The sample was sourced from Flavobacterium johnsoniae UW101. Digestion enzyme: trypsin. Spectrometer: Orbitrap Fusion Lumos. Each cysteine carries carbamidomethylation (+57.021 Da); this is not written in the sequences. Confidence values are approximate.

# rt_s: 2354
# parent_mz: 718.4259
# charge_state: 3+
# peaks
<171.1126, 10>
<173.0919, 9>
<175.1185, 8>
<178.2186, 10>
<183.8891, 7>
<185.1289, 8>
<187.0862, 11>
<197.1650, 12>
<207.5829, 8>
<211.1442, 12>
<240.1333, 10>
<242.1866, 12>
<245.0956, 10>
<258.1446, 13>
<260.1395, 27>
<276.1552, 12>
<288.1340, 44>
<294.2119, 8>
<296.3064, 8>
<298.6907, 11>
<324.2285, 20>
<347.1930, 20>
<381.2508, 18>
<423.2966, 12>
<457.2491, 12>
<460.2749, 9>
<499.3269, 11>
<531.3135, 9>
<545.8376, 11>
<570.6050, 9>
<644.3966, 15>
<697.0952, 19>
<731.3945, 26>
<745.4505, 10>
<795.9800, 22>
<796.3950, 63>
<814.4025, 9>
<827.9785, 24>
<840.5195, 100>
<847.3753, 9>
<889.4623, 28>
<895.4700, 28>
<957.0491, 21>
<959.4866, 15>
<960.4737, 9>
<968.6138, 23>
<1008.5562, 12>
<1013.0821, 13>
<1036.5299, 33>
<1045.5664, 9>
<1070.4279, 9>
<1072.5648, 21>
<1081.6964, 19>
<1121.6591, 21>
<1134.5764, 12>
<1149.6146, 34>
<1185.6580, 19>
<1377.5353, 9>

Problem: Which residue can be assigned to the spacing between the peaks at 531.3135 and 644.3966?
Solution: The two peaks differ by 113.0831; this matches leucine or isoleucine (L/I), residue mass 113.0841.

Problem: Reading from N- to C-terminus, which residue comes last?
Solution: Lysine, symbol K.

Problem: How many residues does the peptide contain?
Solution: 20 residues long.

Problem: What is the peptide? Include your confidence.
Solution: KLGSLPM(ox)SEILKPVIALAEK [99%]

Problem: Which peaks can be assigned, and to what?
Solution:
b2	242.1866
y2-18	258.1446
y2	276.1552
b6^2+	298.6907
y3	347.1930
int(PVIA)	381.2508
y4	460.2749
b5	499.3269
y5	531.3135
y6	644.3966
parent-64^3+	697.0952
y15-64^2+	795.9800
y15^2+	827.9785
y8	840.5195
b9	959.4866
y9	968.6138
y19^2+	1013.0821
b10	1072.5648
y10	1081.6964
b11-64	1121.6591
b11	1185.6580

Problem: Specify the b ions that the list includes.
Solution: b2, b5, b6, b9, b10 and b11.

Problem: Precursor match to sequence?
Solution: The expected m/z is 718.4253, making the error +0.8 ppm.